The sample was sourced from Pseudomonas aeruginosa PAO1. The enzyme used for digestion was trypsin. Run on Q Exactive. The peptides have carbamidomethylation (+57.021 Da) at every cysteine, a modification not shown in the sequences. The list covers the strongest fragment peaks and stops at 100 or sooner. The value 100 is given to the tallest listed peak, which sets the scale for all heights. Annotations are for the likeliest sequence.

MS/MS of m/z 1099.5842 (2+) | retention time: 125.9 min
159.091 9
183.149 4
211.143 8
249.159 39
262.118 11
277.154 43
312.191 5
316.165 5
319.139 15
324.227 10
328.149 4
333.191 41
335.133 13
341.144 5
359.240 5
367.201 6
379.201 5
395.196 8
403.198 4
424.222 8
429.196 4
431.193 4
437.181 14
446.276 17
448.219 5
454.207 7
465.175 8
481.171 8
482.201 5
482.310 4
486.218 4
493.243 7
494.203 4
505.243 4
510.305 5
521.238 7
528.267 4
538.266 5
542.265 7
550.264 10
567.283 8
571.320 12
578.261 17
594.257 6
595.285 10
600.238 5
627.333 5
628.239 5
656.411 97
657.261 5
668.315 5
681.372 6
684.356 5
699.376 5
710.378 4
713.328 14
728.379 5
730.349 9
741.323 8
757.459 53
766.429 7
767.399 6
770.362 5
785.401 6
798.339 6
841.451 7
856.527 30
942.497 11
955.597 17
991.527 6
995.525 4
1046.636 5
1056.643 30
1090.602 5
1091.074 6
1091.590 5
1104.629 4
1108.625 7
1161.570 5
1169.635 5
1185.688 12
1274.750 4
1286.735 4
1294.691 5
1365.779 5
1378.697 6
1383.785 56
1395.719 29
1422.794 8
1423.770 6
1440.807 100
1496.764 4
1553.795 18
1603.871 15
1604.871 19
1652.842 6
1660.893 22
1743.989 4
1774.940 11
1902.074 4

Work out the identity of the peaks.
333.191 y2 | 446.276 y3 | 656.411 y5 | 757.459 y6 | 856.527 y7 | 955.597 y8 | 1056.643 y9 | 1185.688 y10 | 1286.735 y11 | 1383.785 y12 | 1440.807 y13 | 1603.871 y14 | 1660.893 y15 | 1774.940 y16 | 277.154 b2 | 424.222 b3 | 538.266 b4 | 595.285 b5 | 316.165 y2-NH3 | 1365.779 y12-H2O | 1422.794 y13-H2O | 1423.770 y13-NH3 | 521.238 b4-NH3 | 578.261 b5-NH3 | 741.323 b6-NH3 | 798.339 b7-NH3 | 249.159 a2 | 1091.074 prec-NH3^2 | 183.149 int(PL-CO) | 211.143 int(PL) | 262.118 int(FN) | 312.191 int(TPL) | 319.139 int(FNG) | 324.227 int(PLL) | 328.149 int(PTE) | 335.133 int(NGY) | 429.196 int(PTET) | 482.201 int(FNGY) | 510.305 int(PLLW) | 528.267 int(PTETV) | 627.333 int(PTETVV) | 159.091 immonium W | 1604.871 y14 M+1

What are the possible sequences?
YLFNGYGPTETVVTPLLWK - very strong, 99%
Probably mixed in: GLPLRLPLADLDEQIVGTPENLTAAQPDALR [z=3] - 359.240 y3 | 571.320 y5 | 699.376 y6 | 841.451 y8 | 942.497 y9 | 1046.636 b10 | 1274.750 b12 | 1395.719 y13 | 1496.764 y14 | 1553.795 y15 | 1743.989 b16 | 1902.074 b18